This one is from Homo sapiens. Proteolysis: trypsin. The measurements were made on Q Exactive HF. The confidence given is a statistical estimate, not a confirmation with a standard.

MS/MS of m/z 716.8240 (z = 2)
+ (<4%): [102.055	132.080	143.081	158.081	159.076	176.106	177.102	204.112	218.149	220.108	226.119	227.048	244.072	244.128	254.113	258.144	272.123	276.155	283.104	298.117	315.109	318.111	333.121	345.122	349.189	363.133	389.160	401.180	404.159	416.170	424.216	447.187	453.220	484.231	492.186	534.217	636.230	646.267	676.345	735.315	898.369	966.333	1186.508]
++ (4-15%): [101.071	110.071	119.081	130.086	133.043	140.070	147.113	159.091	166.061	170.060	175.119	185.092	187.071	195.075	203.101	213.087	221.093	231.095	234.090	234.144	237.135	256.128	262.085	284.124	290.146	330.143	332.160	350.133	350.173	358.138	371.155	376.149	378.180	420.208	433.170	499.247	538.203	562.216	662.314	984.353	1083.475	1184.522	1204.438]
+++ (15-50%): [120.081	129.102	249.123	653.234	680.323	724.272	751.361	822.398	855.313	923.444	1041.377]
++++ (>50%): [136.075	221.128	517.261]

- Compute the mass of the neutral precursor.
  1431.633 Da, where the mass equals 2 times (m/z − 1.00728).

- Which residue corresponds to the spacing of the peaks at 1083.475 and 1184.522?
  They sit 101.047 apart, and that matches threonine (T) (residue mass 101.048).

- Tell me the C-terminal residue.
  Lysine, i.e. K.

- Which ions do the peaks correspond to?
  y1 +K at 147.113 | y2 +S at 234.144 | y3 +E(cam) at 420.208 | y4 +P at 517.261 | y5 +Y at 680.323 | y6 +A at 751.361 | y7 +A at 822.398 | y8 +T at 923.444 | y9 +C(cam) at 1083.475 | y10 +T at 1184.522 | b2 +TF at 249.123 | b3 +T at 350.173 | y1-18 at 129.102 | y1-17 at 130.086 | y4-18 at 499.247 | y5-18 at 662.314 | y8-18^2+ at 453.220 | b3-18 at 332.160 | b4-18 at 492.186 | b7-18 at 735.315 | b8-18 at 898.369 | a2 at 221.128 | int(AA) at 143.081 | int(TAA-18) at 226.119 | int(TC(cam)-28) at 234.090 | int(TC(cam)-18) at 244.072 | int(TAA) at 244.128 | int(PE(cam)-28) at 256.128 | int(TC(cam)) at 262.085 | int(PE(cam)) at 284.124 | int(C(cam)TA-18) at 315.109 | int(C(cam)TA) at 333.121 | int(TC(cam)T-18) at 345.122 | int(TC(cam)T) at 363.133 | int(PE(cam)S) at 371.155 | int(C(cam)TAA) at 404.159 | int(YPE(cam)) at 447.187 | int(YPE(cam)S) at 534.217 | F immonium at 120.081 | C(cam) immonium at 133.043 | Y immonium at 136.075

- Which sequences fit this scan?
  TFTC(cam)TAAYPE(cam)SK - fairly high

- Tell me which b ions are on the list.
  b2 and b3.

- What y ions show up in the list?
  y1, y2, y3, y4, y5, y6, y7, y8, y9 and y10.

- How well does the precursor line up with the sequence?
  -0.4 ppm, based on a calculated m/z of 716.8243.

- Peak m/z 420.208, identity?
  That's y3 at m/z 420.208, in other words the last 3 residues (ESK), charge 1+.